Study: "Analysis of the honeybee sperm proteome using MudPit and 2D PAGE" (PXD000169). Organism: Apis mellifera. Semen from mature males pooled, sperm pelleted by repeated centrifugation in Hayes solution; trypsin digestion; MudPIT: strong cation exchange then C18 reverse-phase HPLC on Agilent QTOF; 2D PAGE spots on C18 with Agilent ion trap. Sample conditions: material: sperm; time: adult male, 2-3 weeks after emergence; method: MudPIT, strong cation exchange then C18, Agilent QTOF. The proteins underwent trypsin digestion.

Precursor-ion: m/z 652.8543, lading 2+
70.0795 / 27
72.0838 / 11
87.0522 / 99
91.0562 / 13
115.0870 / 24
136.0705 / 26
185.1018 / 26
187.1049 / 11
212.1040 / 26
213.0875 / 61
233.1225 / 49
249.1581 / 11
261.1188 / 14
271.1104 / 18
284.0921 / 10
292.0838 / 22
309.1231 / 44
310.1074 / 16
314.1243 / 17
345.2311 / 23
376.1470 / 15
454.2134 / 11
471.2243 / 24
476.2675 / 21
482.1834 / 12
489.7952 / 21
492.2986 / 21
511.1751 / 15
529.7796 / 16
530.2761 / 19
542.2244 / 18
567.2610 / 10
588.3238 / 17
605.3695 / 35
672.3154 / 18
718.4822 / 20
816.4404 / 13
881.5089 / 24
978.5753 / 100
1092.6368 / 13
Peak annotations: 345.2311 (y3), 492.2986 (y4), 605.3695 (y5), 718.4822 (y6), 881.5089 (y7), 978.5753 (y8), 489.7952 (y8(2+)), 1092.6368 (y9), 213.0875 (b2), 309.1231 (b3-18), 310.1074 (b3-17)
Possible sequences: {"DPNPYLLFGIR": "99%"}
Modified residues: none | Elemental formula: C62H93N15O16 | Intensity explained: 38% | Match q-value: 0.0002 | From protein: Multiple inositol polyphosphate phosphatase 1 (100578307, A0A7M7G9X0) | Protein positions: 32-42 | Organism: Apis mellifera | Observed mass: 1303.694 Da